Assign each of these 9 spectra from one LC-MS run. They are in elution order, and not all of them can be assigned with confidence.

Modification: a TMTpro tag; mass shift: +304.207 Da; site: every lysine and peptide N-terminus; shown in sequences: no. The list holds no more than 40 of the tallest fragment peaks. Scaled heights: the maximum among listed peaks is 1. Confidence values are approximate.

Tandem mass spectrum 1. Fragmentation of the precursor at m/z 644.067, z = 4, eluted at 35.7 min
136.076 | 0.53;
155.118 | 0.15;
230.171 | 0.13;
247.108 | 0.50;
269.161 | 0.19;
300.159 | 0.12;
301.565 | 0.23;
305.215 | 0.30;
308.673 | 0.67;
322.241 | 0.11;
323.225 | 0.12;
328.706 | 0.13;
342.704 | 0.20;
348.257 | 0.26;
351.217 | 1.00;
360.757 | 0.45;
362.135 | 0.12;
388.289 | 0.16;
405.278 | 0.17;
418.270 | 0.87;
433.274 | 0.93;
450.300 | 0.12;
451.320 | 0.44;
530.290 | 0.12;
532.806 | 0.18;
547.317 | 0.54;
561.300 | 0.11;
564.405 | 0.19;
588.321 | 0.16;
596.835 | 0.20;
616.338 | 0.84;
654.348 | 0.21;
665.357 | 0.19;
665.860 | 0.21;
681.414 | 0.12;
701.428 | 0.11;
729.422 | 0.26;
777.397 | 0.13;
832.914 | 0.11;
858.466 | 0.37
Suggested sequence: QNS[Phospho]LEYM[Oxidation]DQNDDRLK (0.90)
Modified residues: phosphorylation on S3 and oxidation on M7; Bonds covered: 9 of 14; From protein: Hepatic and glial cell adhesion molecule (Hepacam, Q640R3); Species: Mus musculus
Peak labels:
mz,ion
136.08,imm. Y
305.22,cleaved tag
360.76,y3++
405.28,a1
418.27,y4++
433.27,b1
451.32,y1
530.29,b2-NH3
532.81,y6++
547.32,b2
564.41,y2
588.32,y7-NH3++
596.84,y7++
616.34,b3-H3PO4
654.35,y8++
729.42,b4-H3PO4
858.47,b5-H3PO4

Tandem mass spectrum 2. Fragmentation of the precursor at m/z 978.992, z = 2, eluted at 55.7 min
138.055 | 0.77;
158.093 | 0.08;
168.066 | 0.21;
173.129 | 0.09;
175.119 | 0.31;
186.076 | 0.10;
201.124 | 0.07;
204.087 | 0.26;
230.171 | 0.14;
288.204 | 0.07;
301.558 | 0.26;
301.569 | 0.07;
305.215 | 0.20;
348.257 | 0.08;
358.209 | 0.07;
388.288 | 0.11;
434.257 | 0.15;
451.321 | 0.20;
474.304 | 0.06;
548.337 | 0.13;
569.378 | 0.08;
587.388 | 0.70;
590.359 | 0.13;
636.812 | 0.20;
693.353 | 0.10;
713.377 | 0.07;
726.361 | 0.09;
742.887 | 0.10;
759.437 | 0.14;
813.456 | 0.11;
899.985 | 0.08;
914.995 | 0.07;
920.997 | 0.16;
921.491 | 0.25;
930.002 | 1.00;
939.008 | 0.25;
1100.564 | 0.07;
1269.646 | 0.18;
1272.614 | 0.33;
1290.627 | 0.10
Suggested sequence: ERPGS[Phospho]TGEGDLVSLR (0.70); ERPGST[Phospho]GEGDLVSLR (0.25)
The doubt is over which residue is modified.
From protein: G protein-regulated inducer of neurite outgrowth 1 (Gprin1, Q3UNH4); Species: Mus musculus
Peak labels for the leading candidate:
mz,ion
158.09,y1-NH3
173.13,SL-CO internal
175.12,y1
201.12,SL internal
288.20,y2
305.22,cleaved tag
358.21,y3-NH3
434.26,b1
474.30,y4
569.38,y5-H2O
587.39,y5
590.36,b2
636.81,b10-H3PO4++
693.35,b11-H3PO4++
713.38,y14-H3PO4++
742.89,b12-H3PO4++
759.44,y7
813.46,b5-H3PO4
930.00,prec-H3PO4++
1100.56,b8-H3PO4
1269.65,y13-H3PO4
1272.61,b10-H3PO4

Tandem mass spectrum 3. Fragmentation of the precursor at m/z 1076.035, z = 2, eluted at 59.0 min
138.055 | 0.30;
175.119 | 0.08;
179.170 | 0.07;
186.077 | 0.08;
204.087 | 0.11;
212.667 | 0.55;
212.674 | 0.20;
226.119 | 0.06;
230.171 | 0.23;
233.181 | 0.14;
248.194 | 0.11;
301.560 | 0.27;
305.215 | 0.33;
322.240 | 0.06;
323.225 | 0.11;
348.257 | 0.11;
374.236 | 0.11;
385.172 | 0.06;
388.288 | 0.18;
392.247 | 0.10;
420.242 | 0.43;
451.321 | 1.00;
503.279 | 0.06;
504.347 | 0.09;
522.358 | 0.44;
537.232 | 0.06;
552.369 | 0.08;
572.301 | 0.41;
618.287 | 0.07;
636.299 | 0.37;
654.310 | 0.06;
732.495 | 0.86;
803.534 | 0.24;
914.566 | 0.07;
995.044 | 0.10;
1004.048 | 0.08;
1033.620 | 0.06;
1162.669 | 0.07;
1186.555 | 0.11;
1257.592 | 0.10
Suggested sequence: DM[Oxidation]SPS[Phospho]AETEAPLAK (0.50); DM[Oxidation]S[Phospho]PSAETEAPLAK (0.50)
The doubt is over which residue is modified.
From protein: Microtubule-associated protein 4 (Map4, P27546); Species: Mus musculus
Peak labels for the leading candidate:
mz,ion
305.22,cleaved tag
392.25,a1
420.24,b1
451.32,y1
503.28,b2-CH4SO
504.35,y2-H2O
522.36,y2
636.30,b3-H2O
654.31,b3
732.50,y4
803.53,y5
914.57,y6-H2O
1033.62,y7
1162.67,y8

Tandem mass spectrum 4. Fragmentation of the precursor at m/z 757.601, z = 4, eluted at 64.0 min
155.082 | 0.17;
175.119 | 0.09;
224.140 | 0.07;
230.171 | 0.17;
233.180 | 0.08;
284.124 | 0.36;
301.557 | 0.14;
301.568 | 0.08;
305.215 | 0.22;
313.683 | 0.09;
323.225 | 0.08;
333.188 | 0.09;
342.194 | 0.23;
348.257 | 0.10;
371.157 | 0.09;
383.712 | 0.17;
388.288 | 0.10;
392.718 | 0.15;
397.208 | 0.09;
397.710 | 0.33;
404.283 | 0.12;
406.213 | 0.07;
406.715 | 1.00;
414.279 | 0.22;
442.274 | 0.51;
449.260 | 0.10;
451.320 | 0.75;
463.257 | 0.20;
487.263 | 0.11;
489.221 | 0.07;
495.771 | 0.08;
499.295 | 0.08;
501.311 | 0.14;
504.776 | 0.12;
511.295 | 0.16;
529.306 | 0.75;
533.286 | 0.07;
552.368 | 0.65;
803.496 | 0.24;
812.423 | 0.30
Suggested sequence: HSPGEIT[Phospho]GPGGHFM[Oxidation]TSDS[Phospho]SLTK (0.30); HSPGEIT[Phospho]GPGGHFM[Oxidation]TS[Phospho]DSSLTK (0.20); HSPGEIT[Phospho]GPGGHFM[Oxidation]TSDSS[Phospho]LTK (0.20); HSPGEIT[Phospho]GPGGHFM[Oxidation]T[Phospho]SDSSLTK (0.15); none of these (0.15)
The doubt is over which residue is modified.
From protein: Microtubule-associated protein 1A (Map1a, Q9QYR6); Species: Mus musculus
Peak labels for the leading candidate:
mz,ion
155.08,PG internal
284.12,PGE internal
305.22,cleaved tag
313.68,b3++
333.19,b4-H2O++
342.19,b4++
371.16,SPGE internal
397.21,PGEI internal
397.71,b5-H2O++
406.72,b5++
414.28,a1
442.27,b1
451.32,y1
463.26,b6++
501.31,a2
504.78,b7-H3PO4++
511.30,b2-H2O
529.31,b2
533.29,b8-H3PO4++
552.37,y2
812.42,b5

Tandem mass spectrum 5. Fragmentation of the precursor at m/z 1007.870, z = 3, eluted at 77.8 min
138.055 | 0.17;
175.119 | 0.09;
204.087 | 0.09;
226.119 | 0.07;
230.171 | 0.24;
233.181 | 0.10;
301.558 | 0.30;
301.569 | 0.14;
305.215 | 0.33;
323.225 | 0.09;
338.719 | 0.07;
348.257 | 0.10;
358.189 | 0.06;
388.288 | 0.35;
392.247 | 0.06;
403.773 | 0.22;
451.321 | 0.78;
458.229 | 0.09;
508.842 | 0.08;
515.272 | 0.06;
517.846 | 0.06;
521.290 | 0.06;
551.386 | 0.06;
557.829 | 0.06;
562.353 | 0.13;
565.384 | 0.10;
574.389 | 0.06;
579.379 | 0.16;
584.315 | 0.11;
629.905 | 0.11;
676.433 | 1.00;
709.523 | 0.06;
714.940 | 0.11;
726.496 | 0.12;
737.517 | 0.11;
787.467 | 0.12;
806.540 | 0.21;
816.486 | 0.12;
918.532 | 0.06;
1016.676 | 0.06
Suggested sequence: KS[Phospho]PLIESTANMENNQPQK (0.99)
Modified residues: phosphorylation on S2; Bonds covered: 6 of 17; From protein: Protein phosphatase 1 regulatory subunit 12A (Ppp1r12a, Q9DBR7); Species: Mus musculus
Peak labels:
mz,ion
226.12,QP internal
305.22,cleaved tag
338.72,y3++
403.77,b2-H3PO4++
451.32,y1
508.84,b4-H3PO4++
557.83,b4++
562.35,y2-NH3
565.38,b5-H3PO4++
579.38,y2
629.91,b6-H3PO4++
676.43,y3
709.52,a1
737.52,b1
787.47,y4-NH3
806.54,b2-H3PO4
816.49,b10-H3PO4++
918.53,y5
1016.68,b4-H3PO4

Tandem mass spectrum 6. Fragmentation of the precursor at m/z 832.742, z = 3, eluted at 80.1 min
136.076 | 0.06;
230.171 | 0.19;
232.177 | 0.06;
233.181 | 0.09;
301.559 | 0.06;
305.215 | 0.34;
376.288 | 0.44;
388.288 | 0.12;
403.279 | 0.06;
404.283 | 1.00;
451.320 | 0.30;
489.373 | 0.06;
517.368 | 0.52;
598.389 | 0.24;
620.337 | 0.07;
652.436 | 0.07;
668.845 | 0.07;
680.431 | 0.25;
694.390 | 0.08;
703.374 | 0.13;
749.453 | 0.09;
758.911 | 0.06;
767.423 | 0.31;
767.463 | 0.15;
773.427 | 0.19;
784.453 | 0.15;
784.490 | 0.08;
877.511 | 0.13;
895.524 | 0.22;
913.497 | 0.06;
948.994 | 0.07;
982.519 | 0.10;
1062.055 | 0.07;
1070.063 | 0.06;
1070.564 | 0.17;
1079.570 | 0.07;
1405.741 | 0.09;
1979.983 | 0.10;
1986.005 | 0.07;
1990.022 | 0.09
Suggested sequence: VIYSQPS[Phospho]TRS[Phospho]EGEFK (0.75); VIYSQPS[Phospho]T[Phospho]RSEGEFK (0.20)
The doubt is over which residue is modified.
From protein: Junctional adhesion molecule A (F11r, O88792); Species: Mus musculus
Peak labels for the leading candidate:
mz,ion
136.08,imm. Y
305.22,cleaved tag
376.29,a1
404.28,b1
451.32,y1
489.37,a2
517.37,b2
598.39,y2
620.34,y8-H3PO4++
652.44,a3
680.43,b3
749.45,b4-H2O
767.42,y4-NH3
767.46,b4
784.45,y4
877.51,b5-H2O
895.52,b5
913.50,y5
982.52,y6-H3PO4

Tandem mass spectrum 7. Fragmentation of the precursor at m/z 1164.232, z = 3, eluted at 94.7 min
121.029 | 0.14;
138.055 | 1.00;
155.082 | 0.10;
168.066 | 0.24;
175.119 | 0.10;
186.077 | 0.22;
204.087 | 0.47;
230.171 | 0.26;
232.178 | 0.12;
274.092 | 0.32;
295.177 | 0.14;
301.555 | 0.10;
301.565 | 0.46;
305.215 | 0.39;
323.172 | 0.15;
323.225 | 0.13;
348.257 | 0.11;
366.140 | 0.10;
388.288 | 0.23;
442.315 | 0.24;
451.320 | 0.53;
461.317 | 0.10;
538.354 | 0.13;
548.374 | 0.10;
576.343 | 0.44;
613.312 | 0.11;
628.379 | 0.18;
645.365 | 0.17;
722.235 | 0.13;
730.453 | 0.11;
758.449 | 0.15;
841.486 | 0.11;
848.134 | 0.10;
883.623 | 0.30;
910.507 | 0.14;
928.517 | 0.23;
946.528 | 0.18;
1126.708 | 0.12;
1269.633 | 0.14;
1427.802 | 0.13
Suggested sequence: RDS[Phospho]LTS[Phospho]PEDELGAEVGDEAGDKK (0.60); RDSLT[Phospho]S[Phospho]PEDELGAEVGDEAGDKK (0.15); RDS[Phospho]LT[Phospho]SPEDELGAEVGDEAGDKK (0.10)
The doubt is over which residue is modified.
From protein: Protein FAM171A2 (Fam171a2, A2A699); Species: Mus musculus
Peak labels for the leading candidate:
mz,ion
305.22,cleaved tag
442.32,y2++
451.32,y1
461.32,b1
576.34,b2
628.38,y6++
645.37,b3-H3PO4
758.45,b4-H3PO4
883.62,y2
1126.71,y5
1427.80,y8

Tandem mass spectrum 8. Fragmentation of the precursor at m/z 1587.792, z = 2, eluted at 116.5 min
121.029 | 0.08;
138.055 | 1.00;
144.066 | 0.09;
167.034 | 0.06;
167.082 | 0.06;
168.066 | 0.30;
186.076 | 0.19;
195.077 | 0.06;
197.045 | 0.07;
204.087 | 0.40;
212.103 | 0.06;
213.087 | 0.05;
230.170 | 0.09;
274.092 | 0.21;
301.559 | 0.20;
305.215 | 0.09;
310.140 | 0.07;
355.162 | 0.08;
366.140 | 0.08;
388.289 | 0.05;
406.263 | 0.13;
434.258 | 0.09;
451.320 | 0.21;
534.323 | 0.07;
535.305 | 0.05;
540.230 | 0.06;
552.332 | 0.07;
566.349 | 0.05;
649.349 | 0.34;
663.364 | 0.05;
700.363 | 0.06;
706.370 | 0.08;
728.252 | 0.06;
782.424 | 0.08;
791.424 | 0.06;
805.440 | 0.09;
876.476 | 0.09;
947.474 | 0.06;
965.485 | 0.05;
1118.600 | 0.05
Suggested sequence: TQDGVALEIQPLNS[Phospho]QEGLDSEDK (0.85); TQDGVALEIQPLNSQEGLDS[Phospho]EDK (0.05)
The doubt is over which residue is modified.
Modified residues: phosphorylation on S14; Bonds covered: 10 of 22; From protein: Plasma membrane calcium-transporting ATPase 4 (Atp2b4, Q6Q477); Species: Mus musculus
Peak labels for the leading candidate:
mz,ion
305.22,cleaved tag
406.26,b1
451.32,y1
534.32,b2
566.35,y2
649.35,b3
706.37,b4
782.42,y4
805.44,b5
876.48,b6
1118.60,b8

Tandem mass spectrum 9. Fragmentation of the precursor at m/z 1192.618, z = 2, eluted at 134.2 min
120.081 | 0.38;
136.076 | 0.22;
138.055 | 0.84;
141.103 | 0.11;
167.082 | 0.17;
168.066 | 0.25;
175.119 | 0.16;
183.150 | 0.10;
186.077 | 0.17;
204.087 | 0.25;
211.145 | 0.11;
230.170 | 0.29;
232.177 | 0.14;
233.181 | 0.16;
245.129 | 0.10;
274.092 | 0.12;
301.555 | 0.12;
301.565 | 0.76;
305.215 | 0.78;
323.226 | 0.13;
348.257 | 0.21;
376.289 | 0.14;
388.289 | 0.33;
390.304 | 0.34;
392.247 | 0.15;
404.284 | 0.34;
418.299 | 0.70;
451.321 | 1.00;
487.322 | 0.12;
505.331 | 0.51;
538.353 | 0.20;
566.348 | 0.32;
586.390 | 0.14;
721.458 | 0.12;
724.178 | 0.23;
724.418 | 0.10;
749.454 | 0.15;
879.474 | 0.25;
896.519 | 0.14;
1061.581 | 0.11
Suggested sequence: LSPFFTLDLS[Phospho]PTDDK (0.95)
Modified residues: phosphorylation on S10; Bonds covered: 7 of 14; From protein: Rho GTPase-activating protein 32 (Arhgap32, Q811P8); Species: Mus musculus
Peak labels:
mz,ion
120.08,imm. F
305.22,cleaved tag
390.30,a1
418.30,b1
451.32,y1
487.32,b2-H2O
505.33,b2
566.35,y2
721.46,a4
749.45,b4
879.47,y5
896.52,b5
1061.58,y7-H3PO4

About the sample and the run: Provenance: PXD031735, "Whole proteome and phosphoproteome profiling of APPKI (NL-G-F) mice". The origin of the sample is Mus musculus. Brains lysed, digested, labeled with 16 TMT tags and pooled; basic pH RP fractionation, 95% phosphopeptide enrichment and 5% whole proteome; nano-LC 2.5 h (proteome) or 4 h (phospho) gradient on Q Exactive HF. Recorded for this sample: material: brain. Digest: trypsin. The spectra come from Q Exactive HF, and fragmentation was by HCD.